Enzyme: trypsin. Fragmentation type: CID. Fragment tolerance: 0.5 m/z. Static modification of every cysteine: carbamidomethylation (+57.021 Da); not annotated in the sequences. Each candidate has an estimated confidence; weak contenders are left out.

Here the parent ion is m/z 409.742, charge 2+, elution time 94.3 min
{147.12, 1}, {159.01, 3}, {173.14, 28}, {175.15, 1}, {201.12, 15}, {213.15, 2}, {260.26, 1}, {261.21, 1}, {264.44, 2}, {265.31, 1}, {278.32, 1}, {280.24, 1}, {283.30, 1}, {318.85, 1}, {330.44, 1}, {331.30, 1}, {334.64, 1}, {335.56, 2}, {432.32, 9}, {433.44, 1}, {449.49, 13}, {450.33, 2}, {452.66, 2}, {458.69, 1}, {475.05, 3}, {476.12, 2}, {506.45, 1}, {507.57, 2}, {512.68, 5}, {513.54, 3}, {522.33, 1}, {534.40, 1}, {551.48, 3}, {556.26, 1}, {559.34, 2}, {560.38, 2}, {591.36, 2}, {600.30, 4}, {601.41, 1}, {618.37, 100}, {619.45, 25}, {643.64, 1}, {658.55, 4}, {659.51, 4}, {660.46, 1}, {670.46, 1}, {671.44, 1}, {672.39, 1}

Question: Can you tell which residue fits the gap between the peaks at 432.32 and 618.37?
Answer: Observed 186.05, residue mass 186.08, matched to tryptophan (W).

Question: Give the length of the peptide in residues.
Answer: 7 amino acid residues.

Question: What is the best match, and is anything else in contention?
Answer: SLWTALK
Confidence: high, 99%

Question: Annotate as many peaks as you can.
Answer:
432.32  y4
618.37  y5
201.12  b2
559.34  b5
600.30  y5-H2O
173.14  a2
159.01  Imm-W
433.44  y4 isotope
619.45  y5 isotope

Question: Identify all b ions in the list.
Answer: b2 and b5.

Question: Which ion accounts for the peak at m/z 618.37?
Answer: m/z 618.37 is identified as y5, representing the last 5 residues (WTALK), charge 1+.